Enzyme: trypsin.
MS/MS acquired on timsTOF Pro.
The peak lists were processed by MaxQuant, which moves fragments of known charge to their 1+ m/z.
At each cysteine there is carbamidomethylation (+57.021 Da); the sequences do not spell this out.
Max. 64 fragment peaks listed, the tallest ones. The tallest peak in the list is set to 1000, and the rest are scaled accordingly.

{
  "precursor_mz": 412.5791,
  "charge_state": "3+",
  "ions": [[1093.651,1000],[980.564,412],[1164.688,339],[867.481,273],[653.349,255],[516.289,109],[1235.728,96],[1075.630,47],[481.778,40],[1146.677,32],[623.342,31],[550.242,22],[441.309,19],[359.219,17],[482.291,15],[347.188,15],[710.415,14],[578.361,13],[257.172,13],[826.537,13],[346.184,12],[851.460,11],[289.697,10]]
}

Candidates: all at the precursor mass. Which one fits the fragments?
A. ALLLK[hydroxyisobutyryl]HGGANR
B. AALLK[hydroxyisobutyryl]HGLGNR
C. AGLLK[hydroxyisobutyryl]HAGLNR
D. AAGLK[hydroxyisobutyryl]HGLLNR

Chosen: B (AALLK[hydroxyisobutyryl]HGLGNR). Looking at matched b and y ions, we get 1 for A, 7 for B, 1 for C and 2 for D.

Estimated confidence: fairly high
Fragment annotation: 346.184 is y3+; 441.309 is LLK[hydroxyisobutyryl] internal; 516.289 is y5+; 653.349 is y6+; 867.481 is y7+; 980.564 is y8+; 1093.651 is y9+; 1164.688 is y10+; 1235.728 is precursor+